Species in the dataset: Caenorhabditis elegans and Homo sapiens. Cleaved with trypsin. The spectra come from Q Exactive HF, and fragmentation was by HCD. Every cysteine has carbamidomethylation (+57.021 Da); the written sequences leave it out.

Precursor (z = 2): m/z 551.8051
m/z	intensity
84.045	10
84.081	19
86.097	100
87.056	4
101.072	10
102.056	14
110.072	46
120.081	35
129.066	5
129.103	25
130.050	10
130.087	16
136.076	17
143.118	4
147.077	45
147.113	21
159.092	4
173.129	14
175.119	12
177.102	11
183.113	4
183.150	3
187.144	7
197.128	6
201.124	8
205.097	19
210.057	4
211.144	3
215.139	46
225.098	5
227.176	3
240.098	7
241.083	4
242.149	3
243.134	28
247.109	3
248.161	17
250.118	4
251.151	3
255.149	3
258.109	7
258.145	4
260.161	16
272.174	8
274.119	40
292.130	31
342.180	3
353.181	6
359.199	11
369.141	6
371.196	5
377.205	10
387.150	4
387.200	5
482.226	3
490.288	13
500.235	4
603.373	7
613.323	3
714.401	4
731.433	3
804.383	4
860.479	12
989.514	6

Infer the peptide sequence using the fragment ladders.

The precursor, m/z 551.8051 with charge state 2+, has neutral mass 1101.596 Da.

With water plus a proton (19.018) as the starting point, the y ladder from the C-terminus reads:
y1 147.113: +128.095 = K
y2 248.161: +101.048 = T
y3 377.205: +129.044 = E
y4 490.288: +113.083 = L/I
y5 603.373: +113.085 = L/I
y6 731.433: +128.060 = Q
y7 860.479: +129.046 = E
y8 989.514: +129.035 = E
Remaining mass between the last y ion and MH+: 113.09 = L/I

For the b series, read from the N-terminus and start from a proton (1.007):
b2 243.134: +242.127 = a mass that would fit E + L/I, or K + N
b4 500.235: +257.101 = a mass that would fit A + W, or C(+57.02) + P, or E + Q
b5 613.323: +113.088 = L/I

The peptide comes out as LEEQILETK, calculated mass 1101.592 Da. Note that the steps do not separate L from I.

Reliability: secure
Peaks accounted for:
- 86.10: Imm-L/I
- 215.14: a2
- 243.13: b2
- 129.10: y1-H2O
- 147.11: y1
- 84.08: Imm-K-NH3
- 248.16: y2
- 130.09: y1-NH3
- 102.06: Imm-E
- 490.29: y4
- 860.48: y7
- 359.20: y3-H2O
- 377.21: y3
- 101.07: Imm-Q
- 84.05: Imm-E-H2O
- 603.37: y5
- 989.51: y8
- 353.18: internal-EQI-H2O
- 369.14: internal-EEQ-H2O
- 371.20: internal-EQI
- 387.15: internal-EEQ
- 714.40: y6-NH3
- 500.24: b4
- 731.43: y6
- 613.32: b5
- 482.23: b4-H2O